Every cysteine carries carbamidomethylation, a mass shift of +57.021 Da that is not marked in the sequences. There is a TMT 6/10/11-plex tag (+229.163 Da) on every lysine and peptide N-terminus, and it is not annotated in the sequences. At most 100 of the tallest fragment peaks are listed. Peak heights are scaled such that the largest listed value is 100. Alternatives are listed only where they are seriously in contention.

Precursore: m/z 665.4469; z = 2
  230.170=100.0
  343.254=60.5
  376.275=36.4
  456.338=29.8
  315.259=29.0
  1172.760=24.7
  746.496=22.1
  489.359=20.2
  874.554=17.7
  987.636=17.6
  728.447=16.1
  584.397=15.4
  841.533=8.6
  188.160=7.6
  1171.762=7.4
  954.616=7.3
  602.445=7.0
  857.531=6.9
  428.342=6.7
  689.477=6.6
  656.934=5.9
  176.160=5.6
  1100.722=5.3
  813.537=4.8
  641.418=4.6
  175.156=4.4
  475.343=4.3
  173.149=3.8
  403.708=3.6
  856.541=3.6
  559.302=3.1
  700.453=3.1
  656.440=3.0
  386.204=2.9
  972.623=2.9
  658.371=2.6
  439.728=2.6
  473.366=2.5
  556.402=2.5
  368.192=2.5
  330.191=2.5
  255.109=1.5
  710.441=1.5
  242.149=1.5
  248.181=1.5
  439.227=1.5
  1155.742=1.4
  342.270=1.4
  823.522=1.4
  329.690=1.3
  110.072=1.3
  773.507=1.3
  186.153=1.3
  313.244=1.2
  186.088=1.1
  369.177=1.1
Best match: LIQGSILK 99%
Mods: only the fixed ones
Elemental formula: C56[13C]8H114N12[15N]2O15
Error: -0.4 ppm
Explained intensity: 82%
From protein: Proliferating cell nuclear antigen (Pcna, P17918)
Residues: 6-13
Species: Mus musculus
Order not fixed by the main ion series: none
Peak labels: internal QG (186.088), tag ion (230.170), internal IQ (242.149), a(1)+ (315.259), b(1)+ (343.254), y(1)+ (376.275), internal IQGS (386.204), a(2)+ (428.342), b(2)+ (456.338), y(2)+ (489.359), a(3)+ (556.402), b(3)+ (584.397), y(3)+ (602.445), b(4)+ (641.418), prec-H2O++ (656.440), prec-NH3++ (656.934), y(4)+ (689.477), a(5)+ (700.453), b(5)-H2O+ (710.441), b(5)+ (728.447), y(5)+ (746.496), a(6)+ (813.537), b(6)-H2O+ (823.522), b(6)+ (841.533), y(6)-H2O+ (856.541), y(6)-NH3+ (857.531), y(6)+ (874.554), b(7)+ (954.616), y(7)+ (987.636)

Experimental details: Material from Mus musculus was analysed. Experimental condition: material: CD4+ T cell blasts; extract: streptavidin affinity purification; mixed: p110δ-AviTag vs control pull-down, unstimulated vs TCR-stimulated. Proteins were cut into peptides with trypsin. Which instrument and fragmentation? Q Exactive Plus and HCD.